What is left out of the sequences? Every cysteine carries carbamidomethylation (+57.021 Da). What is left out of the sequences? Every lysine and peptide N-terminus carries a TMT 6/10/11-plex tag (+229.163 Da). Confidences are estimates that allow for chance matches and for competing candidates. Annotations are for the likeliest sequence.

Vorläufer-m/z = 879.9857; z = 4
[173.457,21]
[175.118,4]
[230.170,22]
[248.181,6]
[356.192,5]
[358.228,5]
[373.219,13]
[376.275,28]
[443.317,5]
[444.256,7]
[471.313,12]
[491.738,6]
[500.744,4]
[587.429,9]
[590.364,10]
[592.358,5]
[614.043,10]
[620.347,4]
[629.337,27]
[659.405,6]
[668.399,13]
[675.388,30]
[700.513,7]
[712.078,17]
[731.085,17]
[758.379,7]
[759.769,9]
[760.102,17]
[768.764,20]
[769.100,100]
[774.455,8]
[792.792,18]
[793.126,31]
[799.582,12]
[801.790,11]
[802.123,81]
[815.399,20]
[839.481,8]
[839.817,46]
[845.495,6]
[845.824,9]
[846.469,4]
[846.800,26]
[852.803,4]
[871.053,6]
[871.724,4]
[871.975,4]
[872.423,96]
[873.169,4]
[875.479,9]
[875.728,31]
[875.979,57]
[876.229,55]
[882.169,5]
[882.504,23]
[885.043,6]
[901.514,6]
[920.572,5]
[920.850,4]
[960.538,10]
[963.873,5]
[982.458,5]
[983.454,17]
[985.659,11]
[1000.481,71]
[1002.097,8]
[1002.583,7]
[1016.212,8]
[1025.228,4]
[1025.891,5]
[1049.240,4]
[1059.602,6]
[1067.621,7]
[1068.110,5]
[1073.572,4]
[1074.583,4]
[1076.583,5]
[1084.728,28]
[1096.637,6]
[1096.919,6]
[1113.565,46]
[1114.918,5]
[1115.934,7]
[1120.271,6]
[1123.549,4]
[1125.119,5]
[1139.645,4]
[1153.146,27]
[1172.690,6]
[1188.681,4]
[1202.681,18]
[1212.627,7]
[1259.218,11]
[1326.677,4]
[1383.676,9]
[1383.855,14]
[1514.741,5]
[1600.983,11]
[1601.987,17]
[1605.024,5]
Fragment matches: y1 +R 175.118, y3 +PT 373.219, y4 +A 444.256, y6 +GQ 629.337, y7 +E 758.379, y8 +G 815.399, y9 +G 872.423, y10 +Q 1000.481, y10(2+) 500.744, y11 +L 1113.565, y12 +V 1212.627, y13 +N 1326.677, y15 +MG 1514.741, y24(3+) 1016.212, b2 +AG 358.228, b3 +I 471.313, b7(2+) 592.358, b10(2+) +VKE 885.043, b10(3+) 590.364, b11(3+) +A 614.043, b12(2+) +Y 1002.097, b12(3+) 668.399, b13(2+) +M 1067.621, b13(3+) 712.078, b14(3+) +G 731.085, b15(2+) +N 1153.146, b15(3+) 769.100, b16(2+) +V 1202.681, b16(3+) 802.123, b17(2+) +L 1259.218, b17(3+) 839.817, b18(3+) +Q 882.504, b19(3+) +G 901.514, b23(3+) 1025.228, y3-NH3 356.192, y10-NH3 983.454, y10-H2O(2+) 491.738, a3 443.317, p-H2O(4+) 875.479, p-NH3(4+) 875.728, tag ion 230.170, p-NH3(4+) iso1 875.979, p-NH3(4+) iso2 876.229
Ranking:
1) AGIPKEEVKEAYMGNVLQGGEGQAPTR | confident
Molecular formula: C145[13C]12H257N38[15N]3O47S; Monoisotopic mass: 3515.9015 Da; Explained intensity: 64%; Protein: Acetyl-CoA acetyltransferase, mitochondrial (ACAT1, P24752); Position in protein: 79-105; Organism: Homo sapiens; Residues whose order the peaks leave open: A1-G2, P4-E7, V8-E10, G22-Q23, P25-T26

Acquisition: Organism: Homo sapiens. Sample conditions: material: sperm from semen; clinical group: normal. The digestion used trypsin. Data were collected with HCD fragmentation on Orbitrap Fusion.